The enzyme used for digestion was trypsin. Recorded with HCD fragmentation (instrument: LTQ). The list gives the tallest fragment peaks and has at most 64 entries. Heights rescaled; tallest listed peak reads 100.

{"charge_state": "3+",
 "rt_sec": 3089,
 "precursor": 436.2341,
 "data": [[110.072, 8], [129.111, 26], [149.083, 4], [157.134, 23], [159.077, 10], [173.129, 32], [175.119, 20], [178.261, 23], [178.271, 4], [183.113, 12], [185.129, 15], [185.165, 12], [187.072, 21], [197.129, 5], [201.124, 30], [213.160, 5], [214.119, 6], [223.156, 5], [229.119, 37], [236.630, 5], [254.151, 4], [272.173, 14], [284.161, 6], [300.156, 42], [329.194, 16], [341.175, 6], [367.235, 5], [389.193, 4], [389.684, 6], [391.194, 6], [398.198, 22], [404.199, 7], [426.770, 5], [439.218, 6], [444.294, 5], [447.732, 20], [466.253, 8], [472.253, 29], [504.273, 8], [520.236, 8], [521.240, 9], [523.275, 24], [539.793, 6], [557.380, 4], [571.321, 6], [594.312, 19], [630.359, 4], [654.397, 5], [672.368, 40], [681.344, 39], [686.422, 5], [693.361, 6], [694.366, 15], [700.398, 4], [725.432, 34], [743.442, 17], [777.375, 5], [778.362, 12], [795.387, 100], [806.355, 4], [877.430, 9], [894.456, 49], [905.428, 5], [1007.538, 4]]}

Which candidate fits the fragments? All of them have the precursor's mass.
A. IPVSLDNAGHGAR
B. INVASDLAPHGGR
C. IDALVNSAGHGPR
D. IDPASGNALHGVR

IDALVNSAGHGPR, candidate C. For the b and y ions, the match counts are 1 for A, 3 for B, 17 for C and 3 for D.

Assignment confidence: 99%
Peaks accounted for: {"110.07": "imm. H", "157.13": "int. AL-CO", "159.08": "int. SA", "175.12": "y1", "185.13": "int. AL", "185.17": "int. LV-CO", "187.07": "int. DA", "201.12": "a2", "213.16": "int. LV", "214.12": "int. VN", "229.12": "b2", "272.17": "y2", "300.16": "b3", "329.19": "y3", "341.18": "y7 2+", "389.19": "y8-H2O 2+", "389.68": "y8-NH3 2+", "398.20": "y8 2+", "439.22": "y9-NH3 2+", "447.73": "y9 2+", "466.25": "y4", "504.27": "y10 2+", "523.28": "y5", "539.79": "y11 2+", "594.31": "y6", "681.34": "y7", "777.38": "y8-H2O", "778.36": "y8-NH3", "795.39": "y8", "877.43": "y9-NH3", "894.46": "y9", "1007.54": "y10"}